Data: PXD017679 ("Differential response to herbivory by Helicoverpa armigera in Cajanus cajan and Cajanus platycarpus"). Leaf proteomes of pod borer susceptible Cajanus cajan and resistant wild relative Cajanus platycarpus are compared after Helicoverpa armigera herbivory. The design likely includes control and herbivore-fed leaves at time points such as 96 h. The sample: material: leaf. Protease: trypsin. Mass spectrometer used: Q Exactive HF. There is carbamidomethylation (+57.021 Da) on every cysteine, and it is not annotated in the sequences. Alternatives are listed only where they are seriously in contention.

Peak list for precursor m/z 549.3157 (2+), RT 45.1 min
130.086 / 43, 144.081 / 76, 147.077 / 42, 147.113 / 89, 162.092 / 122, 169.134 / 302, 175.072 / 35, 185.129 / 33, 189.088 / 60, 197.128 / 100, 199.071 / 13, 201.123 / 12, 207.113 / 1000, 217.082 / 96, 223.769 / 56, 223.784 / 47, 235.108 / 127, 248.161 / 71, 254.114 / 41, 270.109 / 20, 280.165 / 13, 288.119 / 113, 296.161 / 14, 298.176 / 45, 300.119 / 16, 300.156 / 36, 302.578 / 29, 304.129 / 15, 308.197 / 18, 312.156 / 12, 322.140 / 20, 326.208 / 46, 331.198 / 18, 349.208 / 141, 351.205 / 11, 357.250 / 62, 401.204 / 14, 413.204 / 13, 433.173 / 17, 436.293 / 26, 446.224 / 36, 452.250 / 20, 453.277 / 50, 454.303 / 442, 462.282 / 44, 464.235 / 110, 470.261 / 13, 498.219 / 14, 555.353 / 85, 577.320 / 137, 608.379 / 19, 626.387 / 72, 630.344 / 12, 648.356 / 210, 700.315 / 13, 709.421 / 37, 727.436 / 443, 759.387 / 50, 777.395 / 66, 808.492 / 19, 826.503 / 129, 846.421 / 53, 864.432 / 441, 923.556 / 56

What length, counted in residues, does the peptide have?
It contains 11 residues.

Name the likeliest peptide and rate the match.
SSPVTATPPIK
Confidence: very high, 99%

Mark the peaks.
y1 +K = 147.113, y3 +PI = 357.250, y4 +P = 454.303, y5 +T = 555.353, y6 +A = 626.387, y7 +T = 727.436, y8 +V = 826.503, y9 +P = 923.556, y9(2+) = 462.282, b2 +SS = 175.072, y1-17 = 130.086, y4-18 = 436.293, y6-18 = 608.379, y7-18 = 709.421, y8-18 = 808.492, y9-18(2+) = 453.277, b3-18 = 254.114, a2 = 147.077, PVT-18 internal = 280.165, TPP internal = 296.161, PVT internal = 298.176, PPI internal = 308.197, PVTAT internal = 470.261
Another precursor seems to contribute: SFSEALDTTK/2 at m/z 549.77, with b2 = 235.108, y2 = 248.161, b3 = 322.140, y3 = 349.208, y4 = 464.235, y5 = 577.320, y6 = 648.356, y7 = 777.395, y8 = 864.432